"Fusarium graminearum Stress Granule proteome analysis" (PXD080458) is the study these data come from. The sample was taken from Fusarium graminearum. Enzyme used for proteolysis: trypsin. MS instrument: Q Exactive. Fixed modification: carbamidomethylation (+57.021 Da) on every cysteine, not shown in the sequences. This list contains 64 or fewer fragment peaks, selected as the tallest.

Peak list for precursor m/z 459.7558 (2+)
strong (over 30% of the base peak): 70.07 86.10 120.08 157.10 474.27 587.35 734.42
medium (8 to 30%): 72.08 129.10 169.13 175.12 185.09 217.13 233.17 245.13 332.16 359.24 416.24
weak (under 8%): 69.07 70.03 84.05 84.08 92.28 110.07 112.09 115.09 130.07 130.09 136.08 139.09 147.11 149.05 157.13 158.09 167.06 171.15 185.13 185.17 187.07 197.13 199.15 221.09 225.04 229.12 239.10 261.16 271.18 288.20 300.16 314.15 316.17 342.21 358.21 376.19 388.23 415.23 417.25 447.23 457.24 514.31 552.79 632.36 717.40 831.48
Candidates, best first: {"SPFLDALR": "confident, 99%"}
Modified residues: none
Theoretical neutral mass: 917.4971 Da
Mass error: -0.0 ppm
Share of listed intensity explained: 87%
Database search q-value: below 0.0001
Source protein: Histidine kinase/HSP90-like ATPase domain-containing protein (FUG_LOCUS511860, A0A2H3H888)
Location: 477-484
Neutral mass: 917.497 Da
Order not shown by the fragments: none
Ion assignments: immonium P (70.07) | immonium L/I (86.10) | immonium R-NH3 (112.09) | immonium F (120.08) | a2+ (157.10) | int AL-CO (157.13) | y1-NH3+ (158.09) | y1+ (175.12) | b2+ (185.09) | int AL (185.13) | int DA (187.07) | int PF-CO (217.13) | int LD (229.12) | int FL-CO (233.17) | int PF (245.13) | int FL (261.16) | y2-NH3+ (271.18) | y2+ (288.20) | int LDA (300.16) | b3-H2O+ (314.15) | b3+ (332.16) | y3-NH3+ (342.21) | int PFL (358.21) | y3+ (359.24) | int FLD (376.19) | y7++ (416.24) | int FLDA (447.23) | y4-NH3+ (457.24) | y4+ (474.27) | y5+ (587.35) | y6-NH3+ (717.40) | y6+ (734.42) | y7+ (831.48)